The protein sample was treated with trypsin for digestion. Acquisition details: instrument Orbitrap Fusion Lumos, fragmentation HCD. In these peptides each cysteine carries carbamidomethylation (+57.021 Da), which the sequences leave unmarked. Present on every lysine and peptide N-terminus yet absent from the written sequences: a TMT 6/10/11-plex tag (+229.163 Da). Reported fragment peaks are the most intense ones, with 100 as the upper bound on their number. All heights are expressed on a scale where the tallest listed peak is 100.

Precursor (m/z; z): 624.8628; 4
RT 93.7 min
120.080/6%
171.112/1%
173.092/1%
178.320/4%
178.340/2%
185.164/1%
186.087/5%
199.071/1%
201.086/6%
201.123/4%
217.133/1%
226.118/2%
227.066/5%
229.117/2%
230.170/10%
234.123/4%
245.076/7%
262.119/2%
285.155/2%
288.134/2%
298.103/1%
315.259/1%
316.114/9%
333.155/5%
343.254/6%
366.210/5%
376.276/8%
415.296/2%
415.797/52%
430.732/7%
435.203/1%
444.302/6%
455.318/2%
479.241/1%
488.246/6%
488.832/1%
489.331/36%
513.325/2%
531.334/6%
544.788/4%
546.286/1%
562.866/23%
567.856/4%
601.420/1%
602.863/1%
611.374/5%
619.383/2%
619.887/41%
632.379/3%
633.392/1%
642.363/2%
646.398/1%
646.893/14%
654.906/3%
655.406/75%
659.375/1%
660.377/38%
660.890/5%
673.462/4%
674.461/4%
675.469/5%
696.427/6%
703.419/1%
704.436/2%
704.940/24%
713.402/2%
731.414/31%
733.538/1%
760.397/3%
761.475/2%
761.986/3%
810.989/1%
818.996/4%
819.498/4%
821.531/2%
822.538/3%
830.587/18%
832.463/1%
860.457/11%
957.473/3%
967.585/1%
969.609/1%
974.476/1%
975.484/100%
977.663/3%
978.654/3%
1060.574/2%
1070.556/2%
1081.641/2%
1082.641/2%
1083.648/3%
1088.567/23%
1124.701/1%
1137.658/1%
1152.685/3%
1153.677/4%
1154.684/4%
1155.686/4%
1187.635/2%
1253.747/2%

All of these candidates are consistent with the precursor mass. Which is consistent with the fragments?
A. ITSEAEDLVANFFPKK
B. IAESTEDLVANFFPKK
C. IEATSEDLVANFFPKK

Candidate A. Matched b and y ions stand at 21 for A, 19 for B and 19 for C.

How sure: confident, 99%
Fragment ions: 120.080 -> F immonium, 171.112 -> internal VA, 173.092 -> internal EA-28, 186.087 -> internal AN, 201.086 -> internal EA, 201.123 -> internal DL-28, 227.066 -> internal ED-18, 229.117 -> internal DL, 230.170 -> intact tag, 234.123 -> internal NF-28, 245.076 -> internal ED, 262.119 -> internal NF, 285.155 -> internal VAN, 298.103 -> internal AED-18, 315.259 -> a1, 316.114 -> internal AED, 333.155 -> internal ANF, 343.254 -> b1, 376.276 -> y1, 415.797 -> y3^2+, 444.302 -> b2, 455.318 -> internal PK, 489.331 -> y4^2+, 513.325 -> b3-18, 531.334 -> b3, 562.866 -> y5^2+, 611.374 -> y6-17^2+, 619.887 -> y6^2+, 632.379 -> a4, 642.363 -> b4-18, 646.893 -> y7-17^2+, 655.406 -> y7^2+, 660.377 -> b4, 696.427 -> y8-17^2+, 703.419 -> a5, 704.940 -> y8^2+, 713.402 -> b5-18, 731.414 -> b5, 733.538 -> y2, 761.475 -> y9^2+, 818.996 -> y10^2+, 819.498 -> y10^2+ isotope, 830.587 -> y3, 832.463 -> a6, 860.457 -> b6, 957.473 -> b7-18, 975.484 -> b7, 977.663 -> y4, 1060.574 -> a8, 1070.556 -> b8-18, 1088.567 -> b8, 1187.635 -> b9